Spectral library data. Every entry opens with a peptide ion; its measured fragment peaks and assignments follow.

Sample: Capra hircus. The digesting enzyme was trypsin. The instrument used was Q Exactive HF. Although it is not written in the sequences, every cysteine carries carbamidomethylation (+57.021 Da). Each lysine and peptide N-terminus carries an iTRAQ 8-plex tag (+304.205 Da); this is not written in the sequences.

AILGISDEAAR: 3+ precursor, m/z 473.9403
102.055: 6% E immonium
110.071: 18%
130.718: 3%
131.118: 3%
141.092: 6%
143.118: 12% internal-LG-CO
143.176: 3%
145.099: 5%
147.109: 12%
153.108: 11%
157.061: 6%
158.093: 9% y1-NH3
159.104: 3%
163.112: 4%
165.118: 3%
171.114: 4% internal-LG
172.134: 6%
172.165: 6%
175.119: 26% y1
201.182: 4%
203.067: 10% internal-SD
210.088: 9%
219.191: 4%
221.195: 5%
227.407: 7%
227.434: 6%
229.130: 7% y2-NH3
238.083: 9%
246.155: 5% y2
250.086: 3%
295.105: 6%
300.167: 5% y3-NH3
304.227: 4%
305.210: 7% tag ion
317.194: 13% y3
332.108: 7% internal-SDE
348.251: 5% a1
369.746: 4%
375.245: 9%
376.245: 100% b1
387.272: 5%
403.147: 4% internal-SDEA
418.295: 5%
440.278: 5%
446.235: 23% y4
446.310: 6%
461.335: 11% a2
489.328: 48% b2
561.265: 8% y5
602.419: 7% b3
607.848: 3%
648.296: 34% y6
659.436: 16% b4
761.370: 4% y7
818.400: 18% y8
914.543: 4%
931.503: 4% y9
Probability: 99%

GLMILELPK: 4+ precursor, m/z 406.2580
102.055: 34% E immonium
104.053: 53% M immonium
145.101: 11%
147.110: 18%
153.108: 39%
159.102: 6%
171.087: 12%
171.116: 9%
171.254: 10%
199.182: 10%
201.183: 23%
203.184: 15%
210.958: 8%
215.139: 35%
217.137: 13%
219.194: 15%
221.195: 19%
227.175: 13% internal-IL
227.423: 46%
243.135: 31%
245.135: 8%
274.687: 60% y2²⁺
284.179: 10%
362.229: 76% b1
447.318: 33% a2
451.314: 69% y1
475.314: 80% b2
548.366: 57% y2
578.364: 17% a3
593.047: 7%
606.354: 100% b3
634.264: 7%
719.437: 29% b4
1319.511: 8%
Probability: 99%